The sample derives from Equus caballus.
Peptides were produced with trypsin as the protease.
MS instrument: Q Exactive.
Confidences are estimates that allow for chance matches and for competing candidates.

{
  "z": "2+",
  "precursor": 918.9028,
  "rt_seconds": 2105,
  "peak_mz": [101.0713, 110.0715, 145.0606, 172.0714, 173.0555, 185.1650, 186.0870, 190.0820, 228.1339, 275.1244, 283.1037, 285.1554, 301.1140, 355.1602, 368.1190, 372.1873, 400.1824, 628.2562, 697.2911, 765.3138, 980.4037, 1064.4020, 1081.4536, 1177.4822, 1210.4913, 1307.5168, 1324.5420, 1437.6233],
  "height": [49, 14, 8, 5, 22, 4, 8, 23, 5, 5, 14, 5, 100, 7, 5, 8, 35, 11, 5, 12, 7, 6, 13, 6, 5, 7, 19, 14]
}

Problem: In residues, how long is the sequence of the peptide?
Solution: It contains 16 residues.

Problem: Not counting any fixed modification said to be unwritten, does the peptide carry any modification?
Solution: No modifications to list.

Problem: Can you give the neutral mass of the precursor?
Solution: 1835.791 Da; that is (m/z − 1.00728) times 2.

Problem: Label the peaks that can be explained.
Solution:
mz,ion
628.2562,y5
765.3138,y6 +H
980.4037,y8 +SQ
1081.4536,y9 +T
1210.4913,y10 +E
1324.5420,y11 +N
1437.6233,y12 +I
173.0555,b2 +DG
301.1140,b3 +Q
400.1824,b4 +V
1307.5168,y11-NH3
283.1037,b3-H2O
145.0606,a2
372.1873,a4
186.0870,GQ internal
228.1339,QV internal
275.1244,HH internal
285.1554,GQV internal
368.1190,HDD internal
101.0713,imm. Q
110.0715,imm. H

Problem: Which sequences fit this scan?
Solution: DGQVINETSQHHDDLE 99%